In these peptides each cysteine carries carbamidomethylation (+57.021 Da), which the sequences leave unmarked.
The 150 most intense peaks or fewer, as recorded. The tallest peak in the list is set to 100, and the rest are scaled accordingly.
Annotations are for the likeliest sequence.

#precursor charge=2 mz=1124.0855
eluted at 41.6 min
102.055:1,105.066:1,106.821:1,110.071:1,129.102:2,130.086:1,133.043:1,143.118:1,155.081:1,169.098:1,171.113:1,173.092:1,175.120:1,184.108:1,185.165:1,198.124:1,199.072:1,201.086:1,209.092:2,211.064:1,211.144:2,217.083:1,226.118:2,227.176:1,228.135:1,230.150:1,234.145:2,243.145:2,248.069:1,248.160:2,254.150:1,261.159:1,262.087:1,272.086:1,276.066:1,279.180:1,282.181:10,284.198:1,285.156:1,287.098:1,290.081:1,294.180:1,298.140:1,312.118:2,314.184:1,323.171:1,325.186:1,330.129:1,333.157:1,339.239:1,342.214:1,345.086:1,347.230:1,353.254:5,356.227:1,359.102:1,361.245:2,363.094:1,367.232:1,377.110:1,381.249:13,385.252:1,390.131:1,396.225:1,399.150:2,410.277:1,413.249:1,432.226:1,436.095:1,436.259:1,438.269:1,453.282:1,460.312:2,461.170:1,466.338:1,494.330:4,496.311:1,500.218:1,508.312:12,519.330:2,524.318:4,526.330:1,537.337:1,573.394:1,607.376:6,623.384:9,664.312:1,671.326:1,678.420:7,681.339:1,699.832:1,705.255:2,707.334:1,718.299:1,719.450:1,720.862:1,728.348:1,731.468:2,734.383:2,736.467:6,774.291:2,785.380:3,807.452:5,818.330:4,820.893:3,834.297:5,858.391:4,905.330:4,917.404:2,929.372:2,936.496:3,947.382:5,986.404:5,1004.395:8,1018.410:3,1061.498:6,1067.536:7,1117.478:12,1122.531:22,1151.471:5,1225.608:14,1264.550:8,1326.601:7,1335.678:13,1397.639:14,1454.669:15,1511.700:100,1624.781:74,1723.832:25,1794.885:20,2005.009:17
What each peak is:
m/z 102.055: imm E
m/z 129.102: y1-H2O
m/z 130.086: y1-NH3
m/z 143.118: AV-CO internal
m/z 171.113: AV internal
m/z 173.092: EA-CO internal
m/z 201.086: EA internal
m/z 211.144: PI internal
m/z 226.118: b2-NH3
m/z 228.135: IGG internal
m/z 230.150: y2-H2O
m/z 243.145: b2
m/z 248.160: y2
m/z 261.159: FL internal
m/z 282.181: PIA internal
m/z 284.198: IAV internal
m/z 285.156: IGGG internal
m/z 287.098: GGGD internal
m/z 312.118: EEA-H2O internal
m/z 323.171: b3-NH3
m/z 330.129: EEA internal
m/z 339.239: KPI internal
m/z 361.245: y3
m/z 381.249: PIAV internal
m/z 390.131: MEE internal
m/z 410.277: KPIA internal
m/z 436.259: b4-NH3
m/z 453.282: b4
m/z 461.170: AMEE internal
m/z 494.330: PIAVI internal
m/z 508.312: y4
m/z 524.318: b5
m/z 607.376: y5
m/z 623.384: b6
m/z 678.420: y6
m/z 719.450: b7-NH3
m/z 720.862: b15 2+
m/z 736.467: b7
m/z 785.380: b16 2+
m/z 807.452: y7
m/z 820.893: b17 2+
m/z 936.496: y8
m/z 1067.536: y9
m/z 1225.608: y11
m/z 1397.639: y13
m/z 1454.669: y14
m/z 1511.700: y15
m/z 1624.781: y16
m/z 1723.832: y17
m/z 1794.885: y18
m/z 2005.009: y20
Interpretation: NKPIAVIGGGDSAMEEAVFLTK
Confidence: near certain
Mods: none | Elemental formula: C99H163N25O32S | Calculated monoisotopic mass: 2246.1617 Da | Matched intensity: 70% | Cleavages seen: 16 of 21 | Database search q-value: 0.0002 | From protein: Thioredoxin reductase (PPAR00522_LOCUS14287, A0A7S0V3V0) | Observed mass: 2246.156 Da

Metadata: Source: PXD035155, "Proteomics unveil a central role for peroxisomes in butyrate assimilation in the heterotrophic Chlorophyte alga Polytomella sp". The analysed material came from Polytomella sp. SAG 198.80. The sample: strain: SAG 198.80; material: cells; medium: HBP medium with butyrate (1 gC/L); time: exponential growth phase. The peptides come from proteins digested with trypsin. Instrument used: Q Exactive HF.